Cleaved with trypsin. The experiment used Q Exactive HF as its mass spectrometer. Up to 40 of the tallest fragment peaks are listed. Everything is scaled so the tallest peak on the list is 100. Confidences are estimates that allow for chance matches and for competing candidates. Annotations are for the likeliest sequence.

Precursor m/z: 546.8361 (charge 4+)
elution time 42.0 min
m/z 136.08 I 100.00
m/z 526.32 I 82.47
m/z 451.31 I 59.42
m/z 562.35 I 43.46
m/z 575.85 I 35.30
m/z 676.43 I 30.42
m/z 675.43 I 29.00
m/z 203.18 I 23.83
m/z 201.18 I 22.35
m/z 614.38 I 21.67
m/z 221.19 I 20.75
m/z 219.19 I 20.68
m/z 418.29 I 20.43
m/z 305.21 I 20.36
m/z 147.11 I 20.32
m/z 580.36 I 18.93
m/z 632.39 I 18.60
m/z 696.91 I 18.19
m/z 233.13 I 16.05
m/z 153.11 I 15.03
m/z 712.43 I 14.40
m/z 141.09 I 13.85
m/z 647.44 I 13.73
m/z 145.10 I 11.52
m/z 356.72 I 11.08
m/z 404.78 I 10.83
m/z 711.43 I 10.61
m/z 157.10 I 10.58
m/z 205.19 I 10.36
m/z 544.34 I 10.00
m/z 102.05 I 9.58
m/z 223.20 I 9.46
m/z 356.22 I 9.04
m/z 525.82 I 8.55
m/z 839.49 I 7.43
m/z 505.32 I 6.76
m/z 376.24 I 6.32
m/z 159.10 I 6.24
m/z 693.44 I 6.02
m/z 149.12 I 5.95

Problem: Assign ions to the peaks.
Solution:
* 451.31 = y1
* 580.36 = y2
* 693.44 = y3
* 376.24 = b1
* 404.78 = b2²⁺
* 526.32 = b4²⁺
* 575.85 = b5²⁺
* 632.39 = b6²⁺
* 696.91 = b7²⁺
* 562.35 = y2-H2O
* 675.43 = y3-H2O
* 102.05 = imm E
* 305.21 = whole tag

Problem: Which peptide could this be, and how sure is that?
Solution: [+304.2054]-AK[+304.2054]QDVIEVIEK[+304.2054]
Match confidence: confident

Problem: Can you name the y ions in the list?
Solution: y1, y2 and y3.

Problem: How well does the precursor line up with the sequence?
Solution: The theoretical m/z is 546.8396, which gives an error of -6.4 ppm.